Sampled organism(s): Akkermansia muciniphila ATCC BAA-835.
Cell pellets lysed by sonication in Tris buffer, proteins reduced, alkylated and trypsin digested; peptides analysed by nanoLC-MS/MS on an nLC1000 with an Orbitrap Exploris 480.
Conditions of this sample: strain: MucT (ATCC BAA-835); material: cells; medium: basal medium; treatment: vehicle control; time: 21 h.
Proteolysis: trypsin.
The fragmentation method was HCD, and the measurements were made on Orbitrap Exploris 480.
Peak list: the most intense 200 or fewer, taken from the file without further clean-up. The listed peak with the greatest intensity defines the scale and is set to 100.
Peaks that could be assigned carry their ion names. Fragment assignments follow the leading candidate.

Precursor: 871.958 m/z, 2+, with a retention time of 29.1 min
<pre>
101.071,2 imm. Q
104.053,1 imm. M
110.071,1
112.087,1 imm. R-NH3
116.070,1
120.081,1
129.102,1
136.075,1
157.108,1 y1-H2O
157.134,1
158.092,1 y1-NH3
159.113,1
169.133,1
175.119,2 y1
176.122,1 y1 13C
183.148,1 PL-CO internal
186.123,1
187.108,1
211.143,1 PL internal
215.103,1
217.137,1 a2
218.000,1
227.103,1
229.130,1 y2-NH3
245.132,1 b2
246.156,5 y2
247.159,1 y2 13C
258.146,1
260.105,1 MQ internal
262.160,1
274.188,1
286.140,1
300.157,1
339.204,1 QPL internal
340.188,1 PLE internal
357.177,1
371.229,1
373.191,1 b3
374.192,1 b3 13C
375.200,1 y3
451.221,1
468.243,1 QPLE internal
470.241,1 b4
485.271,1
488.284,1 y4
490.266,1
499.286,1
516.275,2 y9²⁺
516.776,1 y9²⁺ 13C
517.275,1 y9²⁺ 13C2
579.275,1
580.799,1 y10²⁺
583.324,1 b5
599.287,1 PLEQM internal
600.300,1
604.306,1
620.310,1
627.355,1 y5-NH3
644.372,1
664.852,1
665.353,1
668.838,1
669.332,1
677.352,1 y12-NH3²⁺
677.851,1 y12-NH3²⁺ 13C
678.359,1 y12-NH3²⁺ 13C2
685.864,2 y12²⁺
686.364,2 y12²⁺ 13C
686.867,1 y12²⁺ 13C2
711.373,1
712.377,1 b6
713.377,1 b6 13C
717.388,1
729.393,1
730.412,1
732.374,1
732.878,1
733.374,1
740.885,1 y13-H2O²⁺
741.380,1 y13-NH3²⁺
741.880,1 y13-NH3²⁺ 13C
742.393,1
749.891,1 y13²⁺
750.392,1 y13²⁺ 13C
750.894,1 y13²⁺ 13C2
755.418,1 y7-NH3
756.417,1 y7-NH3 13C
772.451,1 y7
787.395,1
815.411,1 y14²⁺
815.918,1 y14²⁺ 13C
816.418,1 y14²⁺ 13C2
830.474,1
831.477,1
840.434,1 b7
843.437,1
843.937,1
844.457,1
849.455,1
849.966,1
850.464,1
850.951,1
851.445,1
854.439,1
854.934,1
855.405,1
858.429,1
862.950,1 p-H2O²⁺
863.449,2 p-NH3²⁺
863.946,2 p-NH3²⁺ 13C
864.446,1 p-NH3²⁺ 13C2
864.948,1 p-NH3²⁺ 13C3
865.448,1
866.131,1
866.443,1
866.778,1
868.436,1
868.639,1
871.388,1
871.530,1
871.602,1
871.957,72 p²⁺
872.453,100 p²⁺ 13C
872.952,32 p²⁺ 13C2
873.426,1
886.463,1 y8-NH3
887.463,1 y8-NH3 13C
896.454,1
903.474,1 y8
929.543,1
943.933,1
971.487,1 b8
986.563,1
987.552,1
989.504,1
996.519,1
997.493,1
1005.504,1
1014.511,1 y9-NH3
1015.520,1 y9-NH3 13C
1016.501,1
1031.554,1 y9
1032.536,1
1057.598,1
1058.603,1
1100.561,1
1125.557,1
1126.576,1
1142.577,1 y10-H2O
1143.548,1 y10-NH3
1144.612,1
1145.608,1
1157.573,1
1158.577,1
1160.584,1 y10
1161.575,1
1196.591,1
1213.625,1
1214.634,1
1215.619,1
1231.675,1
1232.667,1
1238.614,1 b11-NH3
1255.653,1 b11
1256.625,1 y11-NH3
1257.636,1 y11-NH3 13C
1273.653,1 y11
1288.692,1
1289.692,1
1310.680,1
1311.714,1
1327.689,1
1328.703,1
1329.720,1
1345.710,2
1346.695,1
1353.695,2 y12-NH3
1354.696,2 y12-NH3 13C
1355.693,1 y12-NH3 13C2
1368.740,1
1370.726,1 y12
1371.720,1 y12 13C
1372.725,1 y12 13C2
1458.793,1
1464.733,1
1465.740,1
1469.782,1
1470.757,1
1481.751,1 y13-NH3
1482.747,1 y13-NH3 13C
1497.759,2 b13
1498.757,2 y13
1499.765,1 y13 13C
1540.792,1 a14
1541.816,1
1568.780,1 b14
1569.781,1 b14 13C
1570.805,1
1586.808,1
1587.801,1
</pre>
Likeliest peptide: IMQPLEQMGARIEAR
Posterior probability: 99%
PTMs: none; Elemental formula: C73H127N23O22S2; Monoisotopic mass: 1741.8967 Da; Explained intensity: 90%; Bonds covered: 12 of 14; Organism: Akkermansia muciniphila; Residues the ladder does not order: G9-R11
Looks chimeric with: VDAIGGSSAGVIINSEVR/2 at m/z 872.47, with 215.103 is b2 | 274.188 is y2 | 286.140 is b3 | 490.266 is y4 | 600.300 is b7 | 604.306 is y5 | 717.388 is y6 | 830.474 is y7 | 929.543 is y8 | 986.563 is y9 | 1057.598 is y10 | 1288.692 is y13 | 1345.710 is y14 | 1458.793 is y15